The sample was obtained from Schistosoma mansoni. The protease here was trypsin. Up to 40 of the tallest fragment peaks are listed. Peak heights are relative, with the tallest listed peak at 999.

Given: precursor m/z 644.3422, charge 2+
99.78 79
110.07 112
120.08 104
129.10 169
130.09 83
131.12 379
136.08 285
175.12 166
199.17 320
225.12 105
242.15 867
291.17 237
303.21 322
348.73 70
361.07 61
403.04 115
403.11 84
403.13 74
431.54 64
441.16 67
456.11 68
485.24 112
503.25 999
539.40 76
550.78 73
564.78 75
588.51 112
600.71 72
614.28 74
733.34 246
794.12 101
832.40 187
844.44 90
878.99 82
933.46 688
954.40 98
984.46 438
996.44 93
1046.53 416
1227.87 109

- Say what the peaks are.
  y3 at 291.17 | y5 at 503.25 | y7 at 733.34 | y8 at 832.40 | y9 at 933.46 | y10 at 1046.53 | b2 at 242.15 | y1-H2O at 129.10 | y1-NH3 at 130.09 | y5-H2O at 485.24 | y6-H2O at 614.28 | b2-NH3 at 225.12

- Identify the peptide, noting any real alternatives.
  IQITVTEPDGSK, probability 99%

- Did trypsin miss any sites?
  None.

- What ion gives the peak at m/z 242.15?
  m/z 242.15 is identified as b2, representing the first 2 residues (IQ), charge 1+.